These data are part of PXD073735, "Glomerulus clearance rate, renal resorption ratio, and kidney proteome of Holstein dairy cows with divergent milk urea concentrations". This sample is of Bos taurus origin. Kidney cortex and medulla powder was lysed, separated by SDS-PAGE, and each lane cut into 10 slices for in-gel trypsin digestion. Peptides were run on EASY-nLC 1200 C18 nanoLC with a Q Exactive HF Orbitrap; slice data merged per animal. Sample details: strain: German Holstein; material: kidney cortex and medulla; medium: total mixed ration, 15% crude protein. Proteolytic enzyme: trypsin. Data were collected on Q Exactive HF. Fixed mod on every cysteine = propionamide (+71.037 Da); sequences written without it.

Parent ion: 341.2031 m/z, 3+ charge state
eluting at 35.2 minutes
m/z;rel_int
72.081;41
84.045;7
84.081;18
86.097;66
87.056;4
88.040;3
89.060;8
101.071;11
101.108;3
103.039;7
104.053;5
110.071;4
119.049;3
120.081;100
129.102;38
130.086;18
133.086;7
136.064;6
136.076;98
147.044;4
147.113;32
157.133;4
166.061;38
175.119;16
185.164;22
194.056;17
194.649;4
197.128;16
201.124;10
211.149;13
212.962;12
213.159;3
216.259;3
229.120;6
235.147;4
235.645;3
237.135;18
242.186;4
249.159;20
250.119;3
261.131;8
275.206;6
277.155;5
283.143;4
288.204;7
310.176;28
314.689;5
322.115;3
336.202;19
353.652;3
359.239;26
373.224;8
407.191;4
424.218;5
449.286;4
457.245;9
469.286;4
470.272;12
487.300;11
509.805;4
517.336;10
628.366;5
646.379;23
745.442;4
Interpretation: YLVEELKK (90%); alternatively YLVEEIKK (5%)
PTMs: none
Calculated monoisotopic mass: 1020.5855 Da
Bond coverage: 6 of 7
Precursor neutral mass: 1020.587 Da
Interpreted peaks (top candidate):
72.081	V immonium
84.045	E-H2O immonium
84.081	K-NH3 immonium
86.097	L/I immonium
101.108	K immonium
129.102	y1-H2O
130.086	y1-NH3
136.076	Y immonium
147.113	y1
194.649	y3++
249.159	a2
275.206	y2
277.155	b2
314.689	y5-H2O++
373.224	y6++
517.336	y4
628.366	y5-H2O
646.379	y5
745.442	y6